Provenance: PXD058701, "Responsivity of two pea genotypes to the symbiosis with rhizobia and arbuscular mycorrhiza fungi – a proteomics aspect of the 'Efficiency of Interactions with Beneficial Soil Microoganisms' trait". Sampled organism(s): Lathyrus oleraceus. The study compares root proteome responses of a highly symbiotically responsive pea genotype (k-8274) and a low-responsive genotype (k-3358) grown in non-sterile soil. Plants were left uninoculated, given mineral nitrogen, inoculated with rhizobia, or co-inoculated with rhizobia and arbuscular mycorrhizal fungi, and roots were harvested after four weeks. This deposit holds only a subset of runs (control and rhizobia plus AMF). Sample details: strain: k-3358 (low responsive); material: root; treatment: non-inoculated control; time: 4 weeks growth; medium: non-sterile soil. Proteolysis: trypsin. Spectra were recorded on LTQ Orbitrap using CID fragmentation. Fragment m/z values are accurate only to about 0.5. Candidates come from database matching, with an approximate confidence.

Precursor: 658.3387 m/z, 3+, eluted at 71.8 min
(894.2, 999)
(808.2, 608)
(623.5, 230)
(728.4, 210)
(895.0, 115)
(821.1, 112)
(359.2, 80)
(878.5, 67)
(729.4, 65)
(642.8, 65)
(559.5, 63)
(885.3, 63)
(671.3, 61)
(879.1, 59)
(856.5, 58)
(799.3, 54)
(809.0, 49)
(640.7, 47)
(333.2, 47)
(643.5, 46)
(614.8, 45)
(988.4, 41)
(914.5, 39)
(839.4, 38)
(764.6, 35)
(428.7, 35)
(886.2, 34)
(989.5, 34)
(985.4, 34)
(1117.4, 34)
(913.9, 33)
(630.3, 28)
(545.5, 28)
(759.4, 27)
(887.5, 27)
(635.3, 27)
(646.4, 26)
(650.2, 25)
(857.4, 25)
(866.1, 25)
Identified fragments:
mz,ion
894.2,y17++
808.2,y15++
623.5,b12++
728.4,y7
821.1,b16++
359.2,b4
878.5,b17++
729.4,y7 13C
559.5,b11++
671.3,y6
333.2,y3
988.4,b10
839.4,y8-NH3
764.6,b15++
428.7,y8++
1117.4,b11
913.9,b18++
759.4,y14++
Possible identities:
* SVGDPFKSGIEQGPQIDAK - 0.99
Modifications: none
Elemental formula: C86H137N23O30
Calculated mass: 1971.9902 Da
Precursor error: +2.1 ppm
Intensity explained: 75%
Cleavages seen: 11 of 18
Neutral mass: 1971.994 Da